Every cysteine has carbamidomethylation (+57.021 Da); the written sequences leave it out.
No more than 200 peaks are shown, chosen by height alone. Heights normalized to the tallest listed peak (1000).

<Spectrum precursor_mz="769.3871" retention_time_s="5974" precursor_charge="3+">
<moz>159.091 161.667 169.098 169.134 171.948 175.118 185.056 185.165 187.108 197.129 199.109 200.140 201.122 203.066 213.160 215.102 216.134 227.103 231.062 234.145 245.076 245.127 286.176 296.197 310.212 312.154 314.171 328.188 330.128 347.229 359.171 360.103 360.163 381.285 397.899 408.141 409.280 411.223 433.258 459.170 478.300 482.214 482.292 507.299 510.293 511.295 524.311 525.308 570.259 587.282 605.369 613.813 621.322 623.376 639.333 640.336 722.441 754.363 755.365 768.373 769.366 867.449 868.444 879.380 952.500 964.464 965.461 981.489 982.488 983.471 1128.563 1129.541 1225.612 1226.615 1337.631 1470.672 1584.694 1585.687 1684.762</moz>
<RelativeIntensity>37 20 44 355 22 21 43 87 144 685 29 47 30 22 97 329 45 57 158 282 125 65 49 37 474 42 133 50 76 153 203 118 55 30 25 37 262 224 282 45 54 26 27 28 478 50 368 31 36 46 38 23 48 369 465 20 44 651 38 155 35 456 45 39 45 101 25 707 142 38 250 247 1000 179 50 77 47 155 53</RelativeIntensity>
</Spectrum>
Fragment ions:
234.145  y2+
347.229  y3+
639.333  y5+
754.363  y6+
867.449  y7+
981.489  y8+
1128.563  y9+
1225.612  y10+
1584.694  y13+
215.102  b2+
314.171  b3+
411.223  b4+
510.293  b5+
623.376  b6+
722.441  b7+
952.500  b9+
216.134  y2-H2O+
621.322  y5-H2O+
964.464  y8-NH3+
1337.631  y11-NH3+
605.369  b6-H2O+
187.108  a2+
286.176  a3+
169.134  internal-VP-CO
185.165  internal-VI-CO
197.129  internal-VP
199.109  internal-EP-CO
201.122  internal-LS
203.066  internal-DD-CO
213.160  internal-VI
227.103  internal-EP
231.062  internal-DD
245.076  internal-DE
245.127  internal-PF
296.197  internal-VPV
310.212  internal-PVI
312.154  internal-DVP
328.188  internal-IVD
330.128  internal-VDD
359.171  internal-PFN
360.103  internal-DDE
408.141  internal-DEY
409.280  internal-VPVI
459.170  internal-VDDE
524.311  internal-PVIVD
587.282  internal-PFNLD
511.295  b5+ isotope
640.336  y5+ isotope
755.365  y6+ isotope
965.461  y8-NH3+ isotope
982.488  y8+ isotope
1226.615  y10+ isotope
Ranking:
  VDVPVIVDDEPFNLDEYLSK 99%
Mods: none | Theoretical neutral mass: 2305.1366 Da | Error: +1.3 ppm | Organism: Sordaria macrospora | Neutral mass: 2305.139 Da | Stretches of unproven order: V1-D2, E16-Y17, S19-K20

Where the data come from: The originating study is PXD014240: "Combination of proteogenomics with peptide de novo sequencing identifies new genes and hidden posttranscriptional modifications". Taxon: Sordaria macrospora. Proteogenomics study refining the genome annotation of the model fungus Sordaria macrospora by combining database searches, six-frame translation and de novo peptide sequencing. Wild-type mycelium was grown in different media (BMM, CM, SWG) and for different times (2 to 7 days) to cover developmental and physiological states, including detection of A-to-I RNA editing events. Experimental condition: strain: R19027 (wild type); genotype: wild type; genome: PRJNA391581; material: mycelium; time: 7 days; medium: BMM liquid medium; method: trypsin digestion, pH 8. The proteins had been digested by trypsin.